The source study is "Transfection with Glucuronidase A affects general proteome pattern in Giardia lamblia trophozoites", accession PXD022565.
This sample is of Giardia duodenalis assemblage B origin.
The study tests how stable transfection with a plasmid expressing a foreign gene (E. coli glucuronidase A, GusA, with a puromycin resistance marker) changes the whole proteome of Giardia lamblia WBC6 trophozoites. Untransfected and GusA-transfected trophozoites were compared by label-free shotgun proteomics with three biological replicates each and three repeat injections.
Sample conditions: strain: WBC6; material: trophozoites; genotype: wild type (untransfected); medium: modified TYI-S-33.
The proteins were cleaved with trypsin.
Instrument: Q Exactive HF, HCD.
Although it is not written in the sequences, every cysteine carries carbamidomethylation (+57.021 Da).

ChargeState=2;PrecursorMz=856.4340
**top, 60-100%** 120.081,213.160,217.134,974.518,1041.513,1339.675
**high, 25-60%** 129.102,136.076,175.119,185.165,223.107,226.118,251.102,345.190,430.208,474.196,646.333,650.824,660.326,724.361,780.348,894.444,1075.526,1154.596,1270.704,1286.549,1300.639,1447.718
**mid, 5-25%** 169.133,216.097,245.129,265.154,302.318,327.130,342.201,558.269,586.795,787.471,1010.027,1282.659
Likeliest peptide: AGPFGQIFRPDNFVF
Posterior probability: 99%
PTMs: none
Theoretical neutral mass: 1710.8518 Da
Precursor error: +0.9 ppm
Intensity explained: 55%
Neutral mass: 1710.853 Da
Peak identities: 120.08 imm F, 217.13 internal-PF-CO, 226.12 b3, 245.13 internal-PF, 265.15 y2, 327.13 internal-PDN, 430.21 b5, 474.20 internal-PDNF, 558.27 b6, 650.82 b12++, 724.36 b13++, 894.44 y7, 974.52 b9, 1041.51 y8, 1154.60 y9, 1282.66 y10, 1300.64 b12, 1339.68 y11, 1447.72 b13